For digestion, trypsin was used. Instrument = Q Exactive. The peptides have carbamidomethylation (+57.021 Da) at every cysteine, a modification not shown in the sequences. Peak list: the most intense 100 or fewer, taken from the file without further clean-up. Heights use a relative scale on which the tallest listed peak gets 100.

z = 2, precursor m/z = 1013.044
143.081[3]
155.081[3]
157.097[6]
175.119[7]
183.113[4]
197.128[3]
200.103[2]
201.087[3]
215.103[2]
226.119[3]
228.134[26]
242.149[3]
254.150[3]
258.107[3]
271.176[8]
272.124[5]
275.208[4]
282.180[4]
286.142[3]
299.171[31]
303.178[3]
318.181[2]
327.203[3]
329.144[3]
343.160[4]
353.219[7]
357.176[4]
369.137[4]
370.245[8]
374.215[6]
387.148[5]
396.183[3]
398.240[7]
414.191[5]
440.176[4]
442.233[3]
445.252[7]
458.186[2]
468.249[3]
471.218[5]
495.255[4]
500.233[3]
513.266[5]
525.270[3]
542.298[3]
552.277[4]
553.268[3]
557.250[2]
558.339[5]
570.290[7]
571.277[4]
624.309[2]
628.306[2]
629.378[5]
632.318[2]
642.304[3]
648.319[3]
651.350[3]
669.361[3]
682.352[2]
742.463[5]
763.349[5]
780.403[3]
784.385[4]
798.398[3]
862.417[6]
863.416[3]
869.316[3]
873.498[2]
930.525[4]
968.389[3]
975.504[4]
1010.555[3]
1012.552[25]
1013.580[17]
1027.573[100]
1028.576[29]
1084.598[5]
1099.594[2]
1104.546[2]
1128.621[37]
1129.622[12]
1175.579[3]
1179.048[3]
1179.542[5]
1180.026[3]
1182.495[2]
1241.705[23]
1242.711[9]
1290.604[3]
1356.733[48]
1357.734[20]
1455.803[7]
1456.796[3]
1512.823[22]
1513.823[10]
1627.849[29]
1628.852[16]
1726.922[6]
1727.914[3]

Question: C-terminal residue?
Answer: Arginine (R)

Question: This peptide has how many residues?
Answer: It contains 21 residues.

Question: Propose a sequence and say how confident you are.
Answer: GVAAVDGVDLTPGMLALAAQR
Match probability: 99%
Alternative assignments: none

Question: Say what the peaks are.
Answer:
- int AA, 143.081
- int PG, 155.081
- b2, 157.097
- y1, 175.119
- int AQ, 200.103
- int VD, 215.103
- b3, 228.134
- int VAA, 242.149
- a4, 271.176
- int VDG, 272.124
- int AVD, 286.142
- b4, 299.171
- y2, 303.178
- int ALAA, 327.203
- int AVDG, 343.160
- int AAVD, 357.176
- a5, 370.245
- y3, 374.215
- b5, 398.240
- y4, 445.252
- b6-H2O, 495.255
- b6, 513.266
- a7, 542.298
- b7-H2O, 552.277
- y5, 558.339
- b7, 570.290
- y6, 629.378
- b8-H2O, 651.350
- b8, 669.361
- y7, 742.463
- b9, 784.385
- y8, 873.498
- y9, 930.525
- y10-NH3, 1010.555
- y10, 1027.573
- y10 isotope, 1028.576
- y11, 1128.621
- y11 isotope, 1129.622
- y12, 1241.705
- y12 isotope, 1242.711
- y13, 1356.733
- y13 isotope, 1357.734
- y14, 1455.803
- y14 isotope, 1456.796
- y15, 1512.823
- y15 isotope, 1513.823
- y16, 1627.849
- y16 isotope, 1628.852
- y17, 1726.922
- y17 isotope, 1727.914

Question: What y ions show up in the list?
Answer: y1, y2, y3, y4, y5, y6, y7, y8, y9, y10, y11, y12, y13, y14, y15, y16 and y17.

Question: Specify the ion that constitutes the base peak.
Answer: The peak at m/z 1027.573 is assigned to y10, which represents the last 10 residues (PGMLALAAQR), charge 1+.

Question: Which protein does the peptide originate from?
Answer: Methyltransferase type 11 domain-containing protein (FRAAL6791, Q0RAX6), residues 59 to 79.

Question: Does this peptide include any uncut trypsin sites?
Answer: None present.